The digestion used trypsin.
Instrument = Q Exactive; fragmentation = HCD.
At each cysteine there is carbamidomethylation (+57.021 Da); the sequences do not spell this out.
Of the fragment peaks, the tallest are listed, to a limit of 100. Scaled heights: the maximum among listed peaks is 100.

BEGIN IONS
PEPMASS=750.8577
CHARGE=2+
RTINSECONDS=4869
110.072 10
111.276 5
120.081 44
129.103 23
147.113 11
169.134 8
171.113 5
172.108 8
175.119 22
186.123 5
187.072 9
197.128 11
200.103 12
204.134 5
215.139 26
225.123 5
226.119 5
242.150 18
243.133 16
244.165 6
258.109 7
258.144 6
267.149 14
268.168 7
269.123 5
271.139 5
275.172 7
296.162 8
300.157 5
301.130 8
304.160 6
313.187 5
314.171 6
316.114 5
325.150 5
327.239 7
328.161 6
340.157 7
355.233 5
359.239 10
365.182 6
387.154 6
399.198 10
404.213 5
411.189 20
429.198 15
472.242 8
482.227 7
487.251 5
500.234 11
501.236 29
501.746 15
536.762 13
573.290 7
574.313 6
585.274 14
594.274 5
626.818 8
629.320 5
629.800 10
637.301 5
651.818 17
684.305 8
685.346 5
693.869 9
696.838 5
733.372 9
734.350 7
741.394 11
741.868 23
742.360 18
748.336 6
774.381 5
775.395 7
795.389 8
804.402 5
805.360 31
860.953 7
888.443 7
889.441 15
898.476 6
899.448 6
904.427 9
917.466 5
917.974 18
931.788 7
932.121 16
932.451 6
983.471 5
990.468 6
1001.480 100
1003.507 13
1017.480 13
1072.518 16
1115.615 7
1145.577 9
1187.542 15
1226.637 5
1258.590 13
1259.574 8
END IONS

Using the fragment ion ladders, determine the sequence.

Precursor at m/z 750.8577 and 2+, hence neutral mass 1499.701 Da.

y series, read from the C-terminus, beginning at water plus a proton (19.018):
y1 175.119: +156.101 = R
y2 304.160: +129.041 = E
y 585.274: +281.114 = a gap of unknown composition
y 748.336: +163.062 = Y
y 805.360: +57.024 = G
y 904.427: +99.067 = V
y 1001.480: +97.053 = P
y 1072.518: +71.038 = A
y 1187.542: +115.024 = D
y 1258.590: +71.048 = A
From: last y ion; to: whole peptide (MH+); difference: 242.12 = perhaps E + L/I, or K + N, or N + Q (order unknown)

Start at 1.007 (a proton) and follow the b series from the N-terminus:
b2 243.133: +242.126 = perhaps E + L/I, or K + N (order unknown)
b3 314.171: +71.038 = A
b4 429.198: +115.027 = D
b5 500.234: +71.036 = A

These singly charged ions give only part of the sequence: [gap 242.126]ADAPVGY[gap 281.114]ER.

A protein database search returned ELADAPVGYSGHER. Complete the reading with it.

242.126 Da is EL, whose residues add up to 242.127.
281.114 Da is SGH, whose residues add up to 281.112.
Peptide mass: 1499.700 Da (calculated).

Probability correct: 99%
Matched peaks: 175.119 -> y1, 304.160 -> y2, 585.274 -> y5, 748.336 -> y6, 805.360 -> y7, 904.427 -> y8, 1001.480 -> y9, 1072.518 -> y10, 536.762 -> y10++, 1187.542 -> y11, 594.274 -> y11++, 1258.590 -> y12, 629.800 -> y12++, 243.133 -> b2, 314.171 -> b3, 429.198 -> b4, 500.234 -> b5, 983.471 -> y9-H2O, 225.123 -> b2-H2O, 296.162 -> b3-H2O, 411.189 -> b4-H2O, 482.227 -> b5-H2O, 215.139 -> a2, 472.242 -> a5, 258.109 -> int ADA, 268.168 -> int APV, 300.157 -> int LAD, 110.072 -> imm H
Looks chimeric with: IGALKEDQAGLEQK (2+, m/z 750.41): 147.113 -> y1, 171.113 -> b2, 242.150 -> b3, 275.172 -> y2, 355.233 -> b4, 404.213 -> y3, 888.443 -> y8, 1017.480 -> y9, 1145.577 -> y10